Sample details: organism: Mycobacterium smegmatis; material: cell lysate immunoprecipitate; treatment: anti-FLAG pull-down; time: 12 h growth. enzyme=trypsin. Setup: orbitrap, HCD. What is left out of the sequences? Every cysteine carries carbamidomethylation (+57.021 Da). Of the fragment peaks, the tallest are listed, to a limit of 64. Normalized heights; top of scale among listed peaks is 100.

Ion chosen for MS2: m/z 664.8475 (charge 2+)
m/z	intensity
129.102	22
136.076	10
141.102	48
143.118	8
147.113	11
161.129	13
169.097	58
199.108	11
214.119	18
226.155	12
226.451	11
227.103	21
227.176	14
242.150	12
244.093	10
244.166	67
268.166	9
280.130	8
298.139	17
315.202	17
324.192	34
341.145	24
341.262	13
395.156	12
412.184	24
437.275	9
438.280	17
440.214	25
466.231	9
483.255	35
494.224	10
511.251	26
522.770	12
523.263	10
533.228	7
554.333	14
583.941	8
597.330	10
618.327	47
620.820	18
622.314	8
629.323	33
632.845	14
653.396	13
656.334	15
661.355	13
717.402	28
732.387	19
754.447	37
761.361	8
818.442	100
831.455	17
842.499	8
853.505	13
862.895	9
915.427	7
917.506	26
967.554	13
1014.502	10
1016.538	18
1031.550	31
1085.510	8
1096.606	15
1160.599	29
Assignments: y1-H2O at 129.102 | a2 at 141.102 | y1 at 147.113 | b2 at 169.097 | internal PE-CO at 199.108 | internal NV at 214.119 | y2-H2O at 226.155 | internal PE at 227.103 | internal EN at 244.093 | y2 at 244.166 | internal VAP at 268.166 | b3-H2O at 280.130 | b3 at 298.139 | y3 at 315.202 | internal PEN at 341.145 | b4-NH3 at 395.156 | b4 at 412.184 | internal PENV at 440.214 | a5 at 483.255 | b5-NH3 at 494.224 | b5 at 511.251 | y6-CH4SO at 554.333 | y12-CH4SO 2+ at 597.330 | y6 at 618.327 | y12-NH3 2+ at 620.820 | y12 2+ at 629.323 | parent-CH4SO 2+ at 632.845 | y7-CH4SO at 653.396 | parent-NH3 2+ at 656.334 | y7 at 717.402 | y8-CH4SO at 754.447 | y8 at 818.442 | b9 at 915.427 | y9 at 917.506 | y10-CH4SO at 967.554 | b10 at 1014.502 | y10 at 1031.550 | b11 at 1085.510 | y11-CH4SO at 1096.606 | y11 at 1160.599
Call: APENVTVGM[Oxidation]VAPK (prob. 99%)
Calculated mass: 1327.6806 Da
Error: -0.1 ppm
Matched intensity: 76%
Backbone bonds with an ion: 11 of 12
Measured neutral mass: 1327.680 Da
Order not fixed by the main ion series: G8-M9